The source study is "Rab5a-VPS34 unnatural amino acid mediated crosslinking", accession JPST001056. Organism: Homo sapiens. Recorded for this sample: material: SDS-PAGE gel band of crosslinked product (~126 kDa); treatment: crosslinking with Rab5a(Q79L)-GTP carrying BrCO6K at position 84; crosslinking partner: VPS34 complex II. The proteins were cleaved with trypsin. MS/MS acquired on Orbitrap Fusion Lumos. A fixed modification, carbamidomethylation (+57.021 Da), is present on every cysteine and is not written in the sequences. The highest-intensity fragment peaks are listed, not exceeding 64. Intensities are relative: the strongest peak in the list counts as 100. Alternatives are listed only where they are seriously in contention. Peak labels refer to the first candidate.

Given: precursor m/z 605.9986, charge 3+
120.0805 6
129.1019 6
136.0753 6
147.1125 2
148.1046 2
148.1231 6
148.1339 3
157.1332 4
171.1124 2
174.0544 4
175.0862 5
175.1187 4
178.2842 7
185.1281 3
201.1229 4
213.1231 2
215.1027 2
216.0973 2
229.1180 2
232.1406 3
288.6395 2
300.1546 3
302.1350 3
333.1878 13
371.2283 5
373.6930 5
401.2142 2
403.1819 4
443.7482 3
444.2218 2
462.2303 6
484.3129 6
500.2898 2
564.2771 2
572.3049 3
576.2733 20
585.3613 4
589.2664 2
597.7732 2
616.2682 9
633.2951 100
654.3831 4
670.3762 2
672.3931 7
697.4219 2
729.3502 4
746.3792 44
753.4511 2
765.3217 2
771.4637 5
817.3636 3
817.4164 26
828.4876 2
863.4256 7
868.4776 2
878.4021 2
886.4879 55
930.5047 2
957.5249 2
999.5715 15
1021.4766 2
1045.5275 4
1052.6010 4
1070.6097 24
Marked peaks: 633.2951: y6, 886.4879: b8, 746.3792: y7, 817.4164: y8, 1070.6097: b10, 576.2733: y5, 999.5715: b9, 333.1878: y3, 616.2682: y6-NH3, 672.3931: b6, 484.3129: b4, 462.2303: y4, 373.6930: y7²⁺, 771.4637: b7, 371.2283: b3, 175.1187: y1, 157.1332: int(LA-CO), 585.3613: b5, 1045.5275: y10, 403.1819: int(TSVD), 1052.6010: b10-H2O, 729.3502: y7-NH3, 654.3831: b6-H2O, 201.1229: int(DL-CO), 443.7482: b8²⁺, 185.1281: int(LA), 232.1406: y2, 302.1350: int(SVD), 300.1546: int(DLA), 500.2898: b9²⁺, 229.1180: int(DL), 444.2218: y4-H2O, 215.1027: int(VD), 868.4776: b8-H2O, 288.6395: y5²⁺, 171.1124: int(LG), 753.4511: b7-H2O, 930.5047: y9
Potential peptides:
1. KIEITSVDLALGNETGR (99%)
Modified residues: none | Theoretical neutral mass: 1814.9738 Da | Mass error: +0.1 ppm | Cleavages seen: 14 of 16 | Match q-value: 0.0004 | From protein: Trafficking protein particle complex subunit 11 (TRAPPC11, Q7Z392) | Order not fixed by the main ion series: K1-E3